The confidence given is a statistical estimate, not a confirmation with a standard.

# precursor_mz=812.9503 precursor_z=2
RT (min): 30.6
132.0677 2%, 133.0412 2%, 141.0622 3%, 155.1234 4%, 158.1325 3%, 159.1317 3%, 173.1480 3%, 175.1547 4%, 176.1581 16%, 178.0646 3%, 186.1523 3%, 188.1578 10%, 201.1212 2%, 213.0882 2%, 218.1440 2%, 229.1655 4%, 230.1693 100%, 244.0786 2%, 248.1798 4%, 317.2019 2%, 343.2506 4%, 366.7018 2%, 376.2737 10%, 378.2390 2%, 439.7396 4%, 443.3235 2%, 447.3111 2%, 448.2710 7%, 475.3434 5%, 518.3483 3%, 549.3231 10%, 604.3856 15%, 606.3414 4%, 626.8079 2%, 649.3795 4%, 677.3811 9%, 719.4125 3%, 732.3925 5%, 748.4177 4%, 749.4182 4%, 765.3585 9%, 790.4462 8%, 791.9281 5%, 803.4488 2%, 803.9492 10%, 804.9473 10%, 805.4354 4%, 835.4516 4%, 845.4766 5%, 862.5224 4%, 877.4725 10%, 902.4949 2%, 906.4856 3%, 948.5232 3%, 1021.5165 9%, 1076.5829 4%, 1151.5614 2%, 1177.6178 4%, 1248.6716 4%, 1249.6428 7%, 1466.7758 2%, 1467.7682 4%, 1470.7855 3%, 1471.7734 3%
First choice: [+229.1629]-FATGAASADEVK[+229.1629], probability 0.99
PTMs: a TMT 6/10/11-plex tag on the N-terminus and a TMT 6/10/11-plex tag on K12
Molecular formula: C66[13C]8H119N15[15N]2O23
Theoretical neutral mass: 1623.8874 Da
Precursor error: -0.8 ppm
Bonds covered: 11 of 11
From protein: Heat shock protein STI (HaLaN_13656, A0A699Z6F8)
Position in protein: 36-47
Neutral mass: 1623.886 Da
Order not shown by the fragments: none
Explained peaks:
132.0677 2% <?>, 133.0412 2% <?>, 141.0622 3% <?>, 155.1234 4% <?>, 158.1325 3% <?>, 159.1317 3% <?>, 173.1480 3% <?>, 175.1547 4% <?>, 176.1581 16% <?>, 178.0646 3% <?>, 186.1523 3% <?>, 188.1578 10% <?>, 201.1212 2% <?>, 213.0882 2% <?>, 218.1440 2% <?>, 229.1655 4% <?>, 230.1693 100% <cleaved tag>, 244.0786 2% <?>, 248.1798 4% <?>, 317.2019 2% <?>, 343.2506 4% <?>, 366.7018 2% <?>, 376.2737 10% <y1>, 378.2390 2% <?>, 439.7396 4% <?>, 443.3235 2% <?>, 447.3111 2% <?>, 448.2710 7% <b2>, 475.3434 5% <y2>, 518.3483 3% <?>, 549.3231 10% <b3>, 604.3856 15% <y3>, 606.3414 4% <b4>, 626.8079 2% <?>, 649.3795 4% <?>, 677.3811 9% <b5>, 719.4125 3% <y4>, 732.3925 5% <?>, 748.4177 4% <b6>, 749.4182 4% <?>, 765.3585 9% <?>, 790.4462 8% <y5>, 791.9281 5% <?>, 803.4488 2% <?>, 803.9492 10% <precursor-H2O^2+>, 804.9473 10% <?>, 805.4354 4% <?>, 835.4516 4% <b7>, 845.4766 5% <?>, 862.5224 4% <?>, 877.4725 10% <y6>, 902.4949 2% <?>, 906.4856 3% <b8>, 948.5232 3% <y7>, 1021.5165 9% <b9>, 1076.5829 4% <y9>, 1151.5614 2% <?>, 1177.6178 4% <y10>, 1248.6716 4% <y11>, 1249.6428 7% <b11>, 1466.7758 2% <?>, 1467.7682 4% <?>, 1470.7855 3% <?>, 1471.7734 3% <?>

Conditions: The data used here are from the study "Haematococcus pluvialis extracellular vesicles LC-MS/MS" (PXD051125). The study profiles the proteins of extracellular vesicles isolated from the culture medium of the microalga Haematococcus pluvialis at three growth stages (green vegetative motile, green nonmotile, red nonmotile cyst), grown under high light and sodium acetate stress. Two biological replicates per stage were TMT-labelled, pooled, and fractionated by HPLC before LC-MS/MS. Conditions of this sample: organism: Haematococcus pluvialis; material: extracellular vesicles from culture medium; treatment: high light (350 µmol/m2/s) and sodium acetate (45 mM) stress; extract: exosome protein extraction kit, tryptic peptides; method: TMT labelling, HPLC fractionation, LC-MS/MS. The digestion used trypsin.